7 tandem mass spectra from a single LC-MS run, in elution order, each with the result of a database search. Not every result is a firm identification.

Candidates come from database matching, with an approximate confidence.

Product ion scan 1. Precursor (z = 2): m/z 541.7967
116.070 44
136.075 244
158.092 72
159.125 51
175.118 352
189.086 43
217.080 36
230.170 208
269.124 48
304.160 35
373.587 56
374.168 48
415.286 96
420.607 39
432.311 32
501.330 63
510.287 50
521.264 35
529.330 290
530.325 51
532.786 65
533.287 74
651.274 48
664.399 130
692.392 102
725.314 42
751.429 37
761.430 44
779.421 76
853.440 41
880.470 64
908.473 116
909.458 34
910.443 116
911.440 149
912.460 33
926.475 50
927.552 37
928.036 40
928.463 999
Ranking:
  K(tmt)GNYSER (0.55)
  (tmt)-KGNYSER (0.30)
  other (0.15)
Matched peaks for the leading candidate: 175.12 y1 | 304.16 y2 | 725.31 y6 | 415.29 b2 | 529.33 b3 | 692.39 b4 | 779.42 b5 | 908.47 b6 | 158.09 y1-NH3 | 374.17 y3-NH3 | 651.27 y5-NH3 | 501.33 a3 | 664.40 a4 | 751.43 a5 | 880.47 a6 | 532.79 precursor-H2O++ | 533.29 precursor-NH3++ | 189.09 SE-CO internal | 217.08 SE internal | 136.08 immonium Y | 230.17 tag ion

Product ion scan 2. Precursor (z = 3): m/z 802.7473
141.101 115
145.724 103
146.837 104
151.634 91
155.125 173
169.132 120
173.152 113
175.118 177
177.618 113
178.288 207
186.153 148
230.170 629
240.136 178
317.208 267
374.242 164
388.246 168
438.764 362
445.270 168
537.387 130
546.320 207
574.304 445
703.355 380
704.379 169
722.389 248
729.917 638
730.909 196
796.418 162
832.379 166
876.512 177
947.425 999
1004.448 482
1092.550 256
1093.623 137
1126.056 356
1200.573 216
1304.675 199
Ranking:
  (tmt)-SAGEEEDGPVLTDEQK(tmt)SR as its M+1 isotope (0.99)
Matched peaks: 175.12 y1 | 374.24 y4++ | 876.51 y5 | 438.76 y5++ | 729.92 y11++ | 317.21 b1 | 388.25 b2 | 445.27 b3 | 574.30 b4 | 703.36 b5 | 947.43 b7 | 1004.45 b8 | 1200.57 b10 | 796.42 precursor-H2O+++

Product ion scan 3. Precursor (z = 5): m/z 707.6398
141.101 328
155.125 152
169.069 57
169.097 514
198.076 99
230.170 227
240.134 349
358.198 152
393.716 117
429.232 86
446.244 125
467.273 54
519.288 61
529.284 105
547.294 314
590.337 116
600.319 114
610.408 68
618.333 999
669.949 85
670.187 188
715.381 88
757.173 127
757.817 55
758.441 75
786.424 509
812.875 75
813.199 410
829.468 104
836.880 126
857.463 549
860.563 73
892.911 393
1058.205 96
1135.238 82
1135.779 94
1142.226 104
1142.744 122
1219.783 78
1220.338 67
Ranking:
  (tmt)-SETAPAAPAAPAPAEK(tmt)TPVK(tmt)K(tmt)K(tmt)AR as its M+1 isotope (0.90)
Matched peaks: 1135.24 y12++ | 757.17 y12+++ | 813.20 y14+++ | 836.88 y15+++ | 860.56 y16+++ | 892.91 y17+++ | 446.24 b2 | 547.29 b3 | 618.33 b4 | 715.38 b5 | 786.42 b6 | 857.46 b7 | 529.28 b3-H2O | 600.32 b4-H2O | 590.34 a4 | 829.47 a7 | 141.10 AP-CO internal | 169.10 AP internal | 240.13 APA internal | 230.17 tag ion

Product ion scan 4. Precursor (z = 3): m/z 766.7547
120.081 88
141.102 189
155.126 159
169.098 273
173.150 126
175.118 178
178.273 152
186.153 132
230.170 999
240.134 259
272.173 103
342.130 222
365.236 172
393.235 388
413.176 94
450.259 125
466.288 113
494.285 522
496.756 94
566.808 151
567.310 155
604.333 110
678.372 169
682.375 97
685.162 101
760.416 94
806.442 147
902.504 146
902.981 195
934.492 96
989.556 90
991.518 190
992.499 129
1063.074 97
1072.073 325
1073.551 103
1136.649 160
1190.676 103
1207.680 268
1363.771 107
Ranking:
  (tmt)-YTPSQQGVAFNSGAK(tmt)QR as its M+1 isotope (0.99)
Matched peaks: 175.12 y1 | 989.56 y7 | 1136.65 y8 | 1207.68 y9 | 604.33 y9++ | 1363.77 y11 | 682.38 y11++ | 902.50 y15++ | 393.24 b1 | 494.29 b2 | 678.37 b4 | 806.44 b5 | 934.49 b6 | 991.52 b7 | 1190.68 y9-NH3 | 1073.55 b8-NH3 | 365.24 a1 | 466.29 a2 | 760.42 precursor-H2O+++ | 120.08 immonium F | 230.17 tag ion

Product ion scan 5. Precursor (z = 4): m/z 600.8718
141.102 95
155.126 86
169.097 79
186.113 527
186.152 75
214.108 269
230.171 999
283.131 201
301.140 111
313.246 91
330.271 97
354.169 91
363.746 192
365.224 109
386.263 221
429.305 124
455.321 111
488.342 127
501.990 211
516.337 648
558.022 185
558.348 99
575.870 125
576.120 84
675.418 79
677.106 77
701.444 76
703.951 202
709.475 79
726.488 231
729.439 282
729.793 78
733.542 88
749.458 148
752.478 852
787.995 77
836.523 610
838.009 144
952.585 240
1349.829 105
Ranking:
  (tmt)-LSAK(succ)PAPPK(tmt)PEPK(tmt)PR (0.35)
  other (0.65)
Matched peaks: 726.49 y4 | 363.75 y4++ | 952.59 y6 | 703.95 y8++ | 752.48 y9++ | 501.99 y9+++ | 788.00 y10++ | 836.52 y11++ | 558.02 y11+++ | 729.44 b4 | 365.22 b4++ | 838.01 b11++ | 701.44 a4 | 141.10 PA-CO internal | 169.10 PA internal | 455.32 PK(tmt) internal | 230.17 tag ion

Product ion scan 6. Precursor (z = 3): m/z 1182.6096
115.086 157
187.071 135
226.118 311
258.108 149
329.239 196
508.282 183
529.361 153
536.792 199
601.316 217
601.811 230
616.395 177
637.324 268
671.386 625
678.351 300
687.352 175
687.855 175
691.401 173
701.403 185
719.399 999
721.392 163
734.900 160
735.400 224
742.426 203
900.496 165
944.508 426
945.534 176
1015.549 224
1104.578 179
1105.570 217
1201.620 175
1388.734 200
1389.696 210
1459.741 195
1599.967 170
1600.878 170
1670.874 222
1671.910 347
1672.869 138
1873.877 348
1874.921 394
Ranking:
  [+229.1629]-VLSSCPQAGEATLLAPSTEAGGGLTCASAPQGTLR as its M+2 isotope (0.90)
Matched peaks: 671.39 y6 | 742.43 y7 | 900.50 y9 | 1459.74 y16 | 1873.88 y20 | 329.24 b1 | 529.36 b3 | 616.40 b4 | 719.40 b5 | 944.51 b7 | 1015.55 b8 | 1201.62 b10 | 1670.87 b15 | 691.40 a5 | 187.07 GE internal | 226.12 PQ internal | 258.11 AGE internal

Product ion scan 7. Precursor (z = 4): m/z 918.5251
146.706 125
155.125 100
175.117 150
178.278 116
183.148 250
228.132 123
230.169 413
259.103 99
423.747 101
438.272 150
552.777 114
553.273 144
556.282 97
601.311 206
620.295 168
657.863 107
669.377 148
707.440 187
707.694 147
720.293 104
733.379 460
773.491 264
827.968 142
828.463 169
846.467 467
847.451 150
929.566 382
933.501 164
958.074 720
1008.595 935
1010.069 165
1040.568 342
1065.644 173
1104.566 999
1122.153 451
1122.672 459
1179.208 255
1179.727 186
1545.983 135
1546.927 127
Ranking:
  (tmt)-M(ox)ENILSGNPLLNLTGPSQPQANFK(tmt)VK(tmt)R as its M+1 isotope (0.85)
  other (0.15)
Matched peaks: 175.12 y1 | 1545.98 y9 | 773.49 y9++ | 929.57 y12++ | 958.07 y13++ | 1008.60 y14++ | 1122.15 y16++ | 620.30 b3 | 733.38 b4 | 846.47 b5 | 933.50 b6 | 1104.57 b8 | 669.38 b4-CH4SO | 828.46 b5-H2O | 1040.57 b8-CH4SO | 438.27 NPLL internal

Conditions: Species listed for the study: Homo sapiens and Rattus norvegicus. Digest: Arg-C. How were the spectra acquired? On Orbitrap Fusion Lumos, using HCD.